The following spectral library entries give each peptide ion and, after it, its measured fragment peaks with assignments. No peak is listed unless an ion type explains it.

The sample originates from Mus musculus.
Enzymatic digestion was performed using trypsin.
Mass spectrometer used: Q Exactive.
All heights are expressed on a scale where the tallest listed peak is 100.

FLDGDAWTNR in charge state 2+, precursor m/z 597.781
```
86.0965/2.9% immonium L/I
120.0810/12.1% immonium F
175.1191/1.7% y1
233.1650/14.5% a2
261.1605/2.5% b2
272.1355/1.1% y2-NH3
359.1206/1.6% DGDA internal
373.1839/2.3% y3-NH3
376.1885/1.2% b3
390.2096/4.3% y3
559.2625/1.7% y4-NH3
576.2878/10.3% y4
630.2997/2.5% y5-NH3
647.3251/48.5% y5
762.3527/7.0% y6
801.3573/1.1% y7-H2O
802.3428/2.2% y7-NH3
819.3729/48.9% y7
916.3859/10.1% y8-H2O
934.3997/100.0% y8
1047.4840/9.7% y9
```
Certainty: 99%

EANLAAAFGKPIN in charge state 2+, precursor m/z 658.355
```
120.0819/3.8% immonium F
183.1494/5.5% PI-CO internal
186.1238/9.9% GK internal
211.1444/7.2% PI internal
256.1660/10.1% LAA internal
297.1199/19.5% b3-H2O
299.1714/4.2% ANL internal
315.1304/15.4% b3
333.1923/12.4% FGK internal
343.1987/17.3% y3
347.1711/4.4% AAFG internal
410.2044/8.0% b4-H2O
428.2142/5.7% b4
471.2861/5.4% y4
481.2408/5.7% b5-H2O
487.2573/8.2% b10++
528.3154/13.8% y5
552.2778/4.4% b6-H2O
675.3839/15.9% y6
746.4156/20.4% y7
800.4221/6.3% y8-NH3
817.4587/23.9% y8
827.4069/8.7% b9-H2O
888.4904/32.5% y9
955.5070/5.2% b10-H2O
973.5006/100.0% b10
```
Certainty: 99%

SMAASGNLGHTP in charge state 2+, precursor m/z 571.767
```
86.0973/5.7% immonium L/I
110.0714/8.8% immonium H
115.0867/4.7% AA-CO internal
143.0815/55.1% AA internal
191.0848/72.5% a2
195.0881/5.6% GH internal
219.0797/66.0% b2
239.1140/15.3% HT internal
272.1065/5.5% b3-H2O
290.1166/61.3% b3
296.1349/20.8% GHT internal
336.1664/25.5% y3-H2O
354.1772/9.1% y3
393.1863/24.5% y4-H2O
409.2175/11.1% LGHT internal
411.1978/19.3% y4
506.2715/13.3% y5-H2O
677.3356/34.2% y7-H2O
695.3410/29.2% y7
764.3642/100.0% y8-H2O
782.3721/77.1% y8
835.3999/36.0% y9-H2O
853.4072/31.3% y9
906.4374/56.2% y10-H2O
924.4471/28.5% y10
```
Certainty: 99%